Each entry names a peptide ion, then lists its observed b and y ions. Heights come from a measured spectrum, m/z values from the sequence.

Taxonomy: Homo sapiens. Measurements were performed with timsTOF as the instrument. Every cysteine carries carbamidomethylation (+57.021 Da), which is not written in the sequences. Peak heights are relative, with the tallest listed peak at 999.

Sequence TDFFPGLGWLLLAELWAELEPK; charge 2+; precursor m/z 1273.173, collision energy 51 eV
mz:364.150; intensity:520; annotation:b3,
mz:373.208; intensity:739; annotation:y3,
mz:511.219; intensity:718; annotation:b4,
mz:665.293; intensity:999; annotation:b6,
mz:686.372; intensity:645; annotation:y6,
mz:778.377; intensity:437; annotation:b7,
mz:872.451; intensity:822; annotation:y7,
mz:985.535; intensity:427; annotation:y8,
mz:1021.478; intensity:572; annotation:b9,
mz:1134.562; intensity:624; annotation:b10,
mz:1185.615; intensity:572; annotation:y10,
mz:1298.699; intensity:323; annotation:y11,
mz:1360.730; intensity:635; annotation:b12

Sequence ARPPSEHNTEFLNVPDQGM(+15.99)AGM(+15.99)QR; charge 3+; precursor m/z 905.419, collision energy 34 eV
mz:507.234; intensity:516; annotation:y4,
mz:638.326; intensity:549; annotation:b6,
mz:668.293; intensity:958; annotation:y12 2+,
mz:796.894; intensity:893; annotation:b14 2+,
mz:910.387; intensity:221; annotation:y8,
mz:1025.414; intensity:426; annotation:y9,
mz:1122.467; intensity:999; annotation:y10,
mz:1335.578; intensity:893; annotation:y12

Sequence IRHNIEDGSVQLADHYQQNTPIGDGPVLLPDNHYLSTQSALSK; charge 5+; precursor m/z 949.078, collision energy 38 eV
mz:382.214; intensity:580; annotation:b6 2+,
mz:511.754; intensity:774; annotation:b9 2+,
mz:549.295; intensity:293; annotation:y10 2+,
mz:625.318; intensity:262; annotation:b11 2+,
mz:633.357; intensity:194; annotation:y6,
mz:681.860; intensity:247; annotation:b12 2+,
mz:734.404; intensity:94; annotation:y7,
mz:774.892; intensity:465; annotation:b14 2+,
mz:780.886; intensity:281; annotation:y14 2+,
mz:837.428; intensity:478; annotation:y15 2+,
mz:893.970; intensity:244; annotation:y16 2+,
mz:924.953; intensity:215; annotation:b16 2+,
mz:934.520; intensity:300; annotation:y9,
mz:988.982; intensity:484; annotation:b17 2+,
mz:992.031; intensity:269; annotation:y18 2+,
mz:1020.542; intensity:265; annotation:y19 2+,
mz:1022.501; intensity:181; annotation:b9,
mz:1053.012; intensity:459; annotation:b18 2+,
mz:1078.055; intensity:228; annotation:y20 2+,
mz:1097.584; intensity:103; annotation:y10,
mz:1106.566; intensity:312; annotation:y21 2+,
mz:1110.033; intensity:240; annotation:b19 2+,
mz:1121.570; intensity:231; annotation:b10,
mz:1160.557; intensity:921; annotation:b20 2+,
mz:1163.108; intensity:175; annotation:y22 2+,
mz:1211.634; intensity:999; annotation:y23 2+,
mz:1249.628; intensity:237; annotation:b11,
mz:1265.625; intensity:371; annotation:b22 2+,
mz:1294.136; intensity:153; annotation:b23 2+,
mz:1351.650; intensity:253; annotation:b24 2+,
mz:1362.712; intensity:159; annotation:b12,
mz:1380.160; intensity:262; annotation:b25 2+,
mz:1560.765; intensity:203; annotation:y14

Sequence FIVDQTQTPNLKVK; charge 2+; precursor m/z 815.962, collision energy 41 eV
mz:246.181; intensity:586; annotation:y2,
mz:360.228; intensity:932; annotation:b3,
mz:475.255; intensity:679; annotation:b4,
mz:1271.695; intensity:440; annotation:y11,
mz:1385.742; intensity:999; annotation:b12,
mz:1484.811; intensity:719; annotation:b13

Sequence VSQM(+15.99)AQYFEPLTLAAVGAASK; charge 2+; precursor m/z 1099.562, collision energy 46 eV
mz:305.182; intensity:552; annotation:y3,
mz:376.219; intensity:360; annotation:y4,
mz:433.241; intensity:714; annotation:y5,
mz:462.202; intensity:639; annotation:b4,
mz:532.309; intensity:292; annotation:y6,
mz:533.239; intensity:999; annotation:b5,
mz:603.346; intensity:583; annotation:y7,
mz:661.297; intensity:912; annotation:b6,
mz:674.383; intensity:236; annotation:y8,
mz:787.467; intensity:186; annotation:y9,
mz:824.361; intensity:502; annotation:b7,
mz:888.515; intensity:273; annotation:y10,
mz:971.429; intensity:230; annotation:b8,
mz:1001.599; intensity:385; annotation:y11,
mz:1098.652; intensity:155; annotation:y12,
mz:1100.472; intensity:279; annotation:b9,
mz:1227.694; intensity:465; annotation:y13,
mz:1374.763; intensity:726; annotation:y14,
mz:1537.826; intensity:465; annotation:y15

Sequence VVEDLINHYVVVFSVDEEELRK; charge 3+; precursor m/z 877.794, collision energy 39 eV
mz:199.144; intensity:207; annotation:b2,
mz:303.214; intensity:331; annotation:y2,
mz:328.187; intensity:160; annotation:b3,
mz:402.217; intensity:494; annotation:y6 2+,
mz:416.298; intensity:115; annotation:y3,
mz:443.214; intensity:639; annotation:b4,
mz:459.730; intensity:328; annotation:y7 2+,
mz:460.745; intensity:325; annotation:b8 2+,
mz:509.264; intensity:183; annotation:y8 2+,
mz:545.341; intensity:127; annotation:y4,
mz:552.780; intensity:615; annotation:y9 2+,
mz:556.298; intensity:236; annotation:b5,
mz:591.811; intensity:999; annotation:b10 2+,
mz:626.314; intensity:228; annotation:y10 2+,
mz:641.346; intensity:839; annotation:b11 2+,
mz:669.382; intensity:242; annotation:b6,
mz:674.383; intensity:222; annotation:y5,
mz:675.849; intensity:301; annotation:y11 2+,
mz:690.880; intensity:550; annotation:b12 2+,
mz:725.383; intensity:278; annotation:y12 2+,
mz:764.414; intensity:293; annotation:b13 2+,
mz:783.425; intensity:266; annotation:b7,
mz:803.426; intensity:236; annotation:y6,
mz:856.449; intensity:186; annotation:y14 2+,
mz:857.464; intensity:198; annotation:b15 2+,
mz:914.978; intensity:301; annotation:b16 2+,
mz:918.453; intensity:171; annotation:y7,
mz:920.484; intensity:234; annotation:b8,
mz:924.978; intensity:109; annotation:y15 2+,
mz:982.000; intensity:168; annotation:y16 2+,
mz:1017.521; intensity:154; annotation:y8,
mz:1038.542; intensity:254; annotation:y17 2+,
mz:1083.547; intensity:136; annotation:b9,
mz:1095.084; intensity:228; annotation:y18 2+,
mz:1104.553; intensity:163; annotation:y9,
mz:1152.597; intensity:59; annotation:y19 2+,
mz:1182.615; intensity:349; annotation:b10,
mz:1217.118; intensity:154; annotation:y20 2+,
mz:1251.622; intensity:100; annotation:y10,
mz:1266.653; intensity:204; annotation:y21 2+,
mz:1281.684; intensity:281; annotation:b11,
mz:1350.690; intensity:183; annotation:y11,
mz:1380.752; intensity:127; annotation:b12,
mz:1449.758; intensity:95; annotation:y12,
mz:1527.821; intensity:92; annotation:b13,
mz:1614.853; intensity:154; annotation:b14

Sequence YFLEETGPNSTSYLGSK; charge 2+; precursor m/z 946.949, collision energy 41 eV
mz:291.166; intensity:810; annotation:y3,
mz:311.139; intensity:704; annotation:b2,
mz:424.223; intensity:863; annotation:b3,
mz:553.266; intensity:613; annotation:b4,
mz:567.314; intensity:583; annotation:y5,
mz:654.346; intensity:825; annotation:y6,
mz:682.308; intensity:553; annotation:b5,
mz:783.356; intensity:999; annotation:b6,
mz:840.377; intensity:280; annotation:b7,
mz:842.425; intensity:250; annotation:y8,
mz:937.430; intensity:681; annotation:b8,
mz:956.468; intensity:598; annotation:y9,
mz:1053.521; intensity:272; annotation:y10,
mz:1110.543; intensity:704; annotation:y11,
mz:1211.590; intensity:492; annotation:y12,
mz:1340.633; intensity:613; annotation:y13,
mz:1469.675; intensity:272; annotation:y14,
mz:1659.754; intensity:439; annotation:b15

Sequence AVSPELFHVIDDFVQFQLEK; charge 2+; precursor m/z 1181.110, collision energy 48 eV
mz:664.366; intensity:523; annotation:y5,
mz:881.452; intensity:654; annotation:b8,
mz:980.520; intensity:844; annotation:b9,
mz:1038.562; intensity:630; annotation:y8,
mz:1153.589; intensity:309; annotation:y9,
mz:1323.658; intensity:999; annotation:b12,
mz:1617.827; intensity:749; annotation:y13

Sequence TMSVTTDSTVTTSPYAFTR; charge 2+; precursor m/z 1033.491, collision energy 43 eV
mz:320.127; intensity:482; annotation:b3,
mz:423.235; intensity:518; annotation:y3,
mz:494.272; intensity:571; annotation:y4,
mz:520.244; intensity:901; annotation:b5,
mz:621.291; intensity:589; annotation:b6,
mz:657.336; intensity:830; annotation:y5,
mz:736.318; intensity:446; annotation:b7,
mz:754.388; intensity:776; annotation:y6,
mz:823.350; intensity:812; annotation:b8,
mz:841.420; intensity:455; annotation:y7,
mz:942.468; intensity:598; annotation:y8,
mz:1023.466; intensity:375; annotation:b10,
mz:1043.516; intensity:999; annotation:y9,
mz:1142.584; intensity:518; annotation:y10,
mz:1312.594; intensity:446; annotation:b13